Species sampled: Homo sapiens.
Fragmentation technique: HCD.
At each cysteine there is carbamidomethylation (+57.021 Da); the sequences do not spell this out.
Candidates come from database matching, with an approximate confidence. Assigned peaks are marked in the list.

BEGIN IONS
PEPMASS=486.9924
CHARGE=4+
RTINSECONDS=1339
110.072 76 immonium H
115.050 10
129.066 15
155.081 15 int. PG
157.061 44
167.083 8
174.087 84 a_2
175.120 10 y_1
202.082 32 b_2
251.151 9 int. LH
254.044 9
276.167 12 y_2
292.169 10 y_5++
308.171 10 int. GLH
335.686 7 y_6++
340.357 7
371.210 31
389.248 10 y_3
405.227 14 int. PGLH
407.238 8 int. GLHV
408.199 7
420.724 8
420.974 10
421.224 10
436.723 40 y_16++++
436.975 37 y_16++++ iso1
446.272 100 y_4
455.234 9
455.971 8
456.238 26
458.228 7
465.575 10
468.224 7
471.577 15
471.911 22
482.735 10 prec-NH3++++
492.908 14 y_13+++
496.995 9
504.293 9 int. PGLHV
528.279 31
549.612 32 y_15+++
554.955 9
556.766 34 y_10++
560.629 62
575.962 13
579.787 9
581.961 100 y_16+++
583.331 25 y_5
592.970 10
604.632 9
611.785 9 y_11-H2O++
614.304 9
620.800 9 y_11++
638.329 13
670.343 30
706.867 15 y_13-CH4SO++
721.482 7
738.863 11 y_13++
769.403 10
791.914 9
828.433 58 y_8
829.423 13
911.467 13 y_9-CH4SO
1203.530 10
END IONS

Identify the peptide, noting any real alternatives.
NSPGLHVQHM(ox)GTSHGITR (0.99)